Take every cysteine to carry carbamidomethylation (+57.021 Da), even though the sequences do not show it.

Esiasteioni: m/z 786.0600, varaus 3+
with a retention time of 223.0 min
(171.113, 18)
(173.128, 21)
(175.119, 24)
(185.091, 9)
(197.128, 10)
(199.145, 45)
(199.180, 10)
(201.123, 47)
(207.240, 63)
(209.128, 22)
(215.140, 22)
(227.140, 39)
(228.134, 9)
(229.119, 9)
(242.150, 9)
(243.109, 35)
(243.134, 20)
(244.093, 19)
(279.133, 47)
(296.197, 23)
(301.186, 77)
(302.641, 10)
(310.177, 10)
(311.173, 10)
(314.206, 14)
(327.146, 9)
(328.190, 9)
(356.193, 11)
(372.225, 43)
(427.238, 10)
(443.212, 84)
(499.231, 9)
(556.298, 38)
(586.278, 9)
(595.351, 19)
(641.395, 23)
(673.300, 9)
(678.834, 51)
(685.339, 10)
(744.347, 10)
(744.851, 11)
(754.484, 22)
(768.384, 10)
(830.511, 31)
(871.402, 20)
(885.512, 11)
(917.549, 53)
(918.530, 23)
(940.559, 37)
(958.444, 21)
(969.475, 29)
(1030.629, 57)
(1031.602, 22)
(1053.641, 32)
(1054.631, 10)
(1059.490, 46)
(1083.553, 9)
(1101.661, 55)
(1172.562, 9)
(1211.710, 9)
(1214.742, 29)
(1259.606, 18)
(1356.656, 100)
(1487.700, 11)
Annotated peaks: y5 at 586.278, y6 +V at 685.339, y8 +GE at 871.402, y9 +S at 958.444, y10 +T at 1059.490, y11 +L at 1172.562, y12 +S at 1259.606, y13 +P at 1356.656, y13(2+) at 678.834, y14 +M at 1487.700, y14(2+) at 744.347, b2 +(+42.01)-LA at 227.140, b3 +T at 328.190, b4 +D at 443.212, b5 +L at 556.298, y2-NH3 at 201.123, b2-H2O at 209.128, b3-H2O at 310.177, a2 at 199.145, LLS-H2O internal at 296.197, LLS internal at 314.206, y14(2+) iso1 at 744.851
Sequence: (+42.01)-LATDLLSLMPSLTSGEVAHCAK
How sure: fairly high, 90%
Competing matches: nothing close
PTMs: acetylation on the N-terminus
Formula: C101H170N26O34S2
Calculated mass: 2355.1814 Da
Share of listed intensity explained: 39%
Cleavages seen: 13 of 21
Protein: FAST kinase domain-containing protein 4 (TBRG4, Q969Z0)
Protein positions: 316-337
Protein's organism: Homo sapiens
Neutral mass: 2355.158 Da

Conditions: Species sampled: Homo sapiens. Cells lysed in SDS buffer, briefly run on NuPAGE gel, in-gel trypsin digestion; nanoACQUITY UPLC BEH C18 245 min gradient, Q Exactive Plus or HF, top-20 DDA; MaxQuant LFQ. Recorded for this sample: strain: OVISE; material: cultured cells; genotype: ARID1A mutant with tet-inducible wild-type ARID1A; treatment: vehicle (DMSO); time: 96 h; medium: RPMI 1640 with 10% fetal calf serum. Enzyme used for proteolysis: trypsin. The fragments were produced by HCD.